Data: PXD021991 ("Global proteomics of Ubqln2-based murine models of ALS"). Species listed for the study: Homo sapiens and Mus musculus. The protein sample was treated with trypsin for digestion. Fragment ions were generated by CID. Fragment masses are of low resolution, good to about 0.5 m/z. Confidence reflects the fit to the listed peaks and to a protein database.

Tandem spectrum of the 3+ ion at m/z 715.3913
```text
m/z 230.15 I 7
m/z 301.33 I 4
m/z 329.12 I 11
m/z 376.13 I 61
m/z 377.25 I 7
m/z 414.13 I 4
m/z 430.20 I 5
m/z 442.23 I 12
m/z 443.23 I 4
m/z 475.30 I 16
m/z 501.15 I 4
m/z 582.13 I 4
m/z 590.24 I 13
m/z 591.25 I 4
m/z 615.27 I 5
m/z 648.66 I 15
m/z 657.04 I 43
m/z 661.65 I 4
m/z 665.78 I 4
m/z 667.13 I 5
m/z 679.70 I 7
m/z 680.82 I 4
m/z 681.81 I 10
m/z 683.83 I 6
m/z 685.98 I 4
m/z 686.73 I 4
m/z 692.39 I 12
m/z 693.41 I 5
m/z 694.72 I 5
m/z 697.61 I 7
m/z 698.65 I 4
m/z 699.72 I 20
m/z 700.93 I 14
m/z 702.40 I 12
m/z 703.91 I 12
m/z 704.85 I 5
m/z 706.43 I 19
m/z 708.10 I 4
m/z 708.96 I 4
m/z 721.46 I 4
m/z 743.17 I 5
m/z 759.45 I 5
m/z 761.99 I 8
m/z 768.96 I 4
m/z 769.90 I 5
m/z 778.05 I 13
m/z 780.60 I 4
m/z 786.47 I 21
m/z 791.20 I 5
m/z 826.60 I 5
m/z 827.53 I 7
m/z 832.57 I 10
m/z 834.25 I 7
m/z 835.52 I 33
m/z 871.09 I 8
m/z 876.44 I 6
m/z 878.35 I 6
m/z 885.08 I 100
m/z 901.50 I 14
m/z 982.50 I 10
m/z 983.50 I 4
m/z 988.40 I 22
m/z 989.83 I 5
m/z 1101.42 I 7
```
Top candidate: [TMT6plex]-SIANGNPVSNELEDVK[TMT6plex], 99%
Mods: a TMT 6/10/11-plex tag on the N-terminus and a TMT 6/10/11-plex tag on K16
Share of listed intensity explained: 53%
Cleavages seen: 10 of 15
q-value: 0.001
Observed mass: 2143.152 Da
Residues the ladder does not order: S1-I2, G5-N6, S9-E11, L12-E13
Peak labels:
m/z 885.08: b15^2+
m/z 376.13: y1
m/z 657.04: b11^2+
m/z 835.52: b14^2+
m/z 786.47: b6
m/z 475.30: y2
m/z 778.05: b13^2+
m/z 590.24: y3
m/z 702.40: y4-NH3
m/z 442.23: b7^2+
m/z 832.57: y5
m/z 982.50: b8
m/z 377.25: y1 isotope
m/z 430.20: b2
m/z 615.27: b4
m/z 501.15: b3
m/z 983.50: b8 isotope
m/z 591.25: y3 isotope